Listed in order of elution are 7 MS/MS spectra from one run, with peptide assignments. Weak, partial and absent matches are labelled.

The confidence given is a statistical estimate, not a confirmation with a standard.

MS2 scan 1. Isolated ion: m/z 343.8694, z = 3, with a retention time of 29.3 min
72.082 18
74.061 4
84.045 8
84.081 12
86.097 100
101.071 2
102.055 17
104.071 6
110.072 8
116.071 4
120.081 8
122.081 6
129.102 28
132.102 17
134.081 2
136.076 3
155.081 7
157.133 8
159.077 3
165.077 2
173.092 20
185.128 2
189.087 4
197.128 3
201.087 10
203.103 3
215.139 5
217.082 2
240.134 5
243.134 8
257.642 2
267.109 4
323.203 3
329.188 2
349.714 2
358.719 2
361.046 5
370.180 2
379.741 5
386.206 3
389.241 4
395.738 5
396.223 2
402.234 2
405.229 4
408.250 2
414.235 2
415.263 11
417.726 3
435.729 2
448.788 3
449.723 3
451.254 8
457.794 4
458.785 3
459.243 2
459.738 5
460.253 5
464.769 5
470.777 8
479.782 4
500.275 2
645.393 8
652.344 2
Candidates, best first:
1. AEALKQKEL (prob. 0.99)
Explained intensity: 55%
Bonds covered: 6 of 8
Observed mass: 1028.586 Da
Matched peaks:
Imm-E-18: 84.045
Imm-K-17: 84.081
Imm-L/I: 86.097
Imm-Q: 101.071
Imm-E: 102.055
y1: 132.102
int AL-28: 157.133
a2: 173.092
int AL: 185.128
b2: 201.087
y2-18: 243.134
y5^2: 323.203
y6^2: 379.741
int QKE: 386.206
y3: 389.241
y7^2: 415.263
y8-18^2: 470.777
y8^2: 479.782
y4-17: 500.275
y5: 645.393

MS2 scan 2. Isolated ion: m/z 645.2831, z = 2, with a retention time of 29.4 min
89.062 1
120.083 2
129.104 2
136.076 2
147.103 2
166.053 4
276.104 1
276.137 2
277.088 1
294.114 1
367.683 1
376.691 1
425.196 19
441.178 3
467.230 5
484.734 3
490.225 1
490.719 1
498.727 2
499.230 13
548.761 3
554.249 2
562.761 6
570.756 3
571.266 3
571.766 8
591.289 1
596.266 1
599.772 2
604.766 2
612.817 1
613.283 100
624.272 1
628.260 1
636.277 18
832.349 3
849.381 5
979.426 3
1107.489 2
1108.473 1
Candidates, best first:
1. YERREDFQM[Oxidation] (prob. 0.99)
Explained intensity: 83%
Bonds covered: 5 of 8
Observed mass: 1288.552 Da
Matched peaks:
Imm-F: 120.083
Imm-Y: 136.076
y1: 166.053
y2-17: 277.088
y2: 294.114
b5^2: 367.683
b6^2: 425.196
y3: 441.178
y7-64^2: 467.230
y7-17^2: 490.719
b7^2: 498.727
y7^2: 499.230
b8-17^2: 554.249
b8^2: 562.761
p-64^2: 613.283
p-18^2: 636.277
b6-17: 832.349
b6: 849.381
b7-17: 979.426
b8-17: 1107.489
y8-18: 1108.473

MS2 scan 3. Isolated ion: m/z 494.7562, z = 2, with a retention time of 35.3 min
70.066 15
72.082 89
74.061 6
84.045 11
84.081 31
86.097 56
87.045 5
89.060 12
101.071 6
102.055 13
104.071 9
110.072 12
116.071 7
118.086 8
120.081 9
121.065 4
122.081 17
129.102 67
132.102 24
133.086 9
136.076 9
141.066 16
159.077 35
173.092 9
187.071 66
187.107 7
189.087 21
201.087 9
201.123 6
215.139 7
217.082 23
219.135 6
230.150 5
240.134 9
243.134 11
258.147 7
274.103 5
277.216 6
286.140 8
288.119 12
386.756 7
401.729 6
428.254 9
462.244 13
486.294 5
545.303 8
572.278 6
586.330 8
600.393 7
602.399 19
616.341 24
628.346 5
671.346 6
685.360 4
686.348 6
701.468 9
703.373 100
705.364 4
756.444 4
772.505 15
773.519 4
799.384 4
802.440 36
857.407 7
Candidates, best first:
1. GEVSARQEL (prob. 0.99)
Explained intensity: 52%
Bonds covered: 5 of 8
Observed mass: 987.498 Da
Matched peaks:
Imm-V: 72.082
Imm-E-18: 84.045
Imm-L/I: 86.097
Imm-Q: 101.071
Imm-E: 102.055
y1: 132.102
a2: 159.077
b2: 187.071
int VS: 187.107
y2-18: 243.134
a3: 258.147
b3: 286.140
y7^2: 401.729
y4: 545.303
y5: 616.341
y6-18: 685.360
y6-17: 686.348
y6: 703.373
y7: 802.440
b8: 857.407

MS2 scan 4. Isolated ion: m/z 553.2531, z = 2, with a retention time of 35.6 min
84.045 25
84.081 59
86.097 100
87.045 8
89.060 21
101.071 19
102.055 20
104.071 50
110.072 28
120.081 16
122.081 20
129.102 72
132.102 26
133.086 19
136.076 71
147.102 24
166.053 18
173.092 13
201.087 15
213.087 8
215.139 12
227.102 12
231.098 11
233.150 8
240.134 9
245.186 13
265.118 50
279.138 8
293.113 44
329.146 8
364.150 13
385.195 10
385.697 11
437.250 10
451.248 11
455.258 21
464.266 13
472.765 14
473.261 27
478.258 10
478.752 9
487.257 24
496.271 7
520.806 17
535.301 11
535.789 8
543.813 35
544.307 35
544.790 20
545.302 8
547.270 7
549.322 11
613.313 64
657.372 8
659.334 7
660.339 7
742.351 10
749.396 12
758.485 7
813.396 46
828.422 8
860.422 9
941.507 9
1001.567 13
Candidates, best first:
1. YEAEPRPPM[Oxidation] (prob. 0.98)
Explained intensity: 28%
Bonds covered: 4 of 8
Observed mass: 1104.492 Da
Matched peaks:
Imm-E-18: 84.045
Imm-E: 102.055
Imm-Y: 136.076
y1: 166.053
a2: 265.118
b2: 293.113
b3: 364.150
y5: 613.313
y6: 742.351
y7-64: 749.396
y7: 813.396

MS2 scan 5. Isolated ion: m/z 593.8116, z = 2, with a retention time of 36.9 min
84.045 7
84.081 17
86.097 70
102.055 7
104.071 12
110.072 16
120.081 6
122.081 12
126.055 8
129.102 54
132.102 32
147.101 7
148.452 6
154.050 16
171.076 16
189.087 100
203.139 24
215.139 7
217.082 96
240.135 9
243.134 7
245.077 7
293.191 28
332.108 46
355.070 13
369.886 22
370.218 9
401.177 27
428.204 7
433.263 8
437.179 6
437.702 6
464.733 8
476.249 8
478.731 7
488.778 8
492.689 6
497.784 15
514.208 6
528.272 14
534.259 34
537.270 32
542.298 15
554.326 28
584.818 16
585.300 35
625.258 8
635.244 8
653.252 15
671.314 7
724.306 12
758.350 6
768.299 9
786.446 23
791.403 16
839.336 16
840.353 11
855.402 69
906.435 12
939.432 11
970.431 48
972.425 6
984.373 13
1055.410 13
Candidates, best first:
1. REDERGNVVL (prob. 0.90)
Explained intensity: 19%
Bonds covered: 3 of 9
Observed mass: 1185.609 Da
Matched peaks:
Imm-E-18: 84.045
Imm-L/I: 86.097
Imm-E: 102.055
y1: 132.102
b3: 401.177
b8^2: 478.731
p-17^2: 585.300
y7: 786.446
b7-17: 840.353
b8-17: 939.432
Probable co-eluting peptide: SEDPSHPSM[Oxidation]AL, charge 2, m/z 593.76; its peaks: y2 203.139, b2 217.082, b3 332.108, y5 534.259, b6 653.252, y6 671.314, y7 758.350, y8 855.402, y9 970.431, b9 984.373, b10 1055.410

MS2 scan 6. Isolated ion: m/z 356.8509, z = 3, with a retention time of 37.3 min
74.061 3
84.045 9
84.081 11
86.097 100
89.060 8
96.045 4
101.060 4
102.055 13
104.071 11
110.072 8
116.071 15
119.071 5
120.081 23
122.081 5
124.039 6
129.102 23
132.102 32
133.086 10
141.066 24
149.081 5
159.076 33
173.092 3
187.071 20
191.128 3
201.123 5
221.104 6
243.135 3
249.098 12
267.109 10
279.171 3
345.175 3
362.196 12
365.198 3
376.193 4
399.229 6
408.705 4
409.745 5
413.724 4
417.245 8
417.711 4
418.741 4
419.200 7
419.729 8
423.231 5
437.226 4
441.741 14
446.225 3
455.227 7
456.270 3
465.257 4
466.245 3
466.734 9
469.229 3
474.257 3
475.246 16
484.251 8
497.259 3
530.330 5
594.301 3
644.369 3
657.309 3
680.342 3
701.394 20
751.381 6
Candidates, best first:
1. GEAKKM[Oxidation]EFL (prob. 0.80)
Observed mass: 1067.531 Da
Matched peaks:
Imm-E-18: 84.045
Imm-K-17: 84.081
Imm-L/I: 86.097
Imm-E: 102.055
Imm-F: 120.081
y1: 132.102
a2: 159.076
b2: 187.071
y2: 279.171
y7-64^2: 409.745
y7^2: 441.741
b8^2: 469.229
y8-18^2: 497.259

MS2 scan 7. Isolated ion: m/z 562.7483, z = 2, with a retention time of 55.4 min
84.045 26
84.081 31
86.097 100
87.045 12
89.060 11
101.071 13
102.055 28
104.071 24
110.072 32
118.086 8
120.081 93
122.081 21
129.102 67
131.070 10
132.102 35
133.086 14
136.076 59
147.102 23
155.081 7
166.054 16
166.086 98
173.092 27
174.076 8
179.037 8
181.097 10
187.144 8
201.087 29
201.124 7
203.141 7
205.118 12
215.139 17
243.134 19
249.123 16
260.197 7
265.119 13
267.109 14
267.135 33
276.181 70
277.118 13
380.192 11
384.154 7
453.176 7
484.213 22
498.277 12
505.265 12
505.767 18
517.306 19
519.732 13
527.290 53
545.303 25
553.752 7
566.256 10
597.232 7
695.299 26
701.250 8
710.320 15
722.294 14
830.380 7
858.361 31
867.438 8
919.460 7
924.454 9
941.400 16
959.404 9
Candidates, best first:
1. LEHGEEYTF (prob. 0.99)
Explained intensity: 46%
Bonds covered: 6 of 8
Observed mass: 1123.482 Da
Matched peaks:
Imm-E-18: 84.045
Imm-L/I: 86.097
Imm-E: 102.055
Imm-H: 110.072
Imm-F: 120.081
Imm-Y: 136.076
y1: 166.086
a2: 215.139
b2: 243.134
y2-18: 249.123
int YT: 265.119
int EH: 267.109
y2: 267.135
b3: 380.192
int EHGE: 453.176
b5: 566.256
b6: 695.299
b7: 858.361
b8-18: 941.400
b8: 959.404

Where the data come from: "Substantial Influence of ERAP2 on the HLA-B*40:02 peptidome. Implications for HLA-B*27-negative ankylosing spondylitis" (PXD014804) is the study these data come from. The sample material stems from Homo sapiens. Conditions of this sample: strain: HMy2.C1R transfected with HLA-B*40:02; material: B lymphoblastoid cells; extract: HLA class I-bound peptides (W6/32 immunoaffinity, acid elution). The peptides were analyzed without enzymatic digestion. How were the spectra acquired? On Q Exactive, using HCD.